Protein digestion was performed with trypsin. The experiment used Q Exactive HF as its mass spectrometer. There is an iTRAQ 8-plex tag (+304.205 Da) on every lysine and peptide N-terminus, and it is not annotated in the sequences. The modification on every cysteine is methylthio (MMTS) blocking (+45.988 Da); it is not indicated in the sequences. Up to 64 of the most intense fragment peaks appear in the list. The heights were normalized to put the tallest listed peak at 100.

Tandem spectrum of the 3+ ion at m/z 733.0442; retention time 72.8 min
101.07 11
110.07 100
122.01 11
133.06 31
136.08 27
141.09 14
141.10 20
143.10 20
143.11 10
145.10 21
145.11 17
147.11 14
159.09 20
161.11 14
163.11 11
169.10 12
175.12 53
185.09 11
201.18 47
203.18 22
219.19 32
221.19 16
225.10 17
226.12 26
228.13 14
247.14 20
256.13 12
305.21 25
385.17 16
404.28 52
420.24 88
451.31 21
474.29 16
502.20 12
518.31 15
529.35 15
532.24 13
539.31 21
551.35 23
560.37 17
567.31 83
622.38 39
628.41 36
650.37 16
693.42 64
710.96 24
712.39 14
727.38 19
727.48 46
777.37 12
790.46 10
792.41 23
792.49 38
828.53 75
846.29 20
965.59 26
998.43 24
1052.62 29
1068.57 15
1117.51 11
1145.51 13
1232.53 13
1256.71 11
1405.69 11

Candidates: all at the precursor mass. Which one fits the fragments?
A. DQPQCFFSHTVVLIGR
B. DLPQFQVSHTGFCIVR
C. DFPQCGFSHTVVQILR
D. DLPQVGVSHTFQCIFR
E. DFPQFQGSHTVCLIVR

Choice C (DFPQCGFSHTVVQILR).

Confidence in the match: confident
Ion assignments: 110.07 immonium H | 420.24 b1 | 567.31 b2 | 828.53 y7 | 175.12 y1 | 727.48 y6 | 628.41 y5 | 1052.62 y9 | 965.59 y8 | 226.12 int. PQ | 305.21 cleaved tag | 998.43 b6 | 792.41 b4 | 539.31 a2 | 727.38 precursor-NH3(3+) | 225.10 int. SH | 474.29 y8-H2O(2+) | 529.35 y4 | 518.31 y9-NH3(2+) | 228.13 int. VQ | 1145.51 b7 | 1232.53 b8 | 101.07 immonium Q | 1405.69 y12 | 1256.71 y11 | 1117.51 a7